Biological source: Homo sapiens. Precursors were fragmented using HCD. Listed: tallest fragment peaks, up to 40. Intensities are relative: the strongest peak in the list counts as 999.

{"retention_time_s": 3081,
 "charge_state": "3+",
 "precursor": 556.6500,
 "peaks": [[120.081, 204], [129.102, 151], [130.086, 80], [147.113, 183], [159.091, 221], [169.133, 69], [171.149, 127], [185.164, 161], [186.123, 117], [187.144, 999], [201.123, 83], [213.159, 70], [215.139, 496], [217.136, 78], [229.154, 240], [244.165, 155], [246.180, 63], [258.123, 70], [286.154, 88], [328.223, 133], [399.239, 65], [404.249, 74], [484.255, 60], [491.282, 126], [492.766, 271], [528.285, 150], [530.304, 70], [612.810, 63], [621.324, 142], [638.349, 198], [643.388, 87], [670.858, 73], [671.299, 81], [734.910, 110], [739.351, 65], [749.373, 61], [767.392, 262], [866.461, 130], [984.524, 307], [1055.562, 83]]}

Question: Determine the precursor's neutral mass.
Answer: A neutral mass of 1666.928 Da follows from (m/z − 1.00728) × 3.

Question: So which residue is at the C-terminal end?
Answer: Lysine (K).

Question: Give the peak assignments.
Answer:
* 187.144 = a2+
* 215.139 = b2+
* 984.524 = y8+
* 492.766 = y8++
* 229.154 = y2-NH3+
* 159.091 = immonium W
* 147.113 = y1+
* 185.164 = LV-CO internal
* 129.102 = y1-H2O+
* 528.285 = y9++
* 621.324 = y10++
* 328.223 = b3+
* 286.154 = VW internal
* 1055.562 = y9+
* 130.086 = y1-NH3+
* 670.858 = y11++
* 213.159 = LV internal
* 258.123 = WA internal
* 739.351 = PNHYQV internal
* 399.239 = LVW internal
* 246.180 = y2+
* 612.810 = y10-NH3++
* 484.255 = y8-NH3++

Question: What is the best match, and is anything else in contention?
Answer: TLLVWAPNHYQVVK - 0.99

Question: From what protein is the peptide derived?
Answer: Solute carrier family 15 member 1 (SLC15A1, P46059), residues 461 to 474.

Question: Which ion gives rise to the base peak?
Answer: Identity of m/z 187.144: a2+ - the first 2 residues (TL), charge 1+, minus CO.

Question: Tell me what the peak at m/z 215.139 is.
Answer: At m/z 215.139 the ion is b2+, which denotes the first 2 residues (TL), charge 1+.